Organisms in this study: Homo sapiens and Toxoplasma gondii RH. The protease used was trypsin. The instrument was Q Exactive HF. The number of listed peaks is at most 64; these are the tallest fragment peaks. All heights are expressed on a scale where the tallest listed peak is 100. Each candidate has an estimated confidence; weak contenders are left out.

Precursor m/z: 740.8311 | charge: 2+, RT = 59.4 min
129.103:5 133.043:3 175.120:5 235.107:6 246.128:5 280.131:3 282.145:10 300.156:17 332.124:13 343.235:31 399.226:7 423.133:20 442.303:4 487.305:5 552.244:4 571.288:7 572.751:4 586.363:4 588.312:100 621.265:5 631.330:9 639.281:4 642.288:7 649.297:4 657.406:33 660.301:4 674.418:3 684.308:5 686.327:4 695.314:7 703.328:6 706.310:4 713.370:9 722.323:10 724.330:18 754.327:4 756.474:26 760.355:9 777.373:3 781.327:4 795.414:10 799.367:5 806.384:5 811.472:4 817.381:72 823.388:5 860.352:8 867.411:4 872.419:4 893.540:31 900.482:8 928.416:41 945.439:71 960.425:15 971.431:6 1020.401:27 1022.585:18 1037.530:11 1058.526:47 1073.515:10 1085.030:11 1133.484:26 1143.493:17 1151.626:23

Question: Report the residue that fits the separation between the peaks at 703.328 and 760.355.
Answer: The spacing comes out at 57.027. That corresponds to glycine (G), residue mass 57.021.

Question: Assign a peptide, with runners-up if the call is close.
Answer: DFC[Carbamidomethyl]IQGGDPTGTGR
Assignment confidence: 99%

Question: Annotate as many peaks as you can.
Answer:
133.043 immonium C(cam)
175.120 y1
235.107 a2
423.133 b3
571.288 y6-NH3
588.312 y6
703.328 y7
760.355 y8
799.367 y9-H2O
817.381 y9
928.416 y10-NH3
945.439 y10
1058.526 y11
Probably co-isolated: SLQEEHVAVAQLR, 2+, precursor 740.40. Ions: y5 586.363, y6 657.406, b6 724.330, y7 756.474, y10 1151.626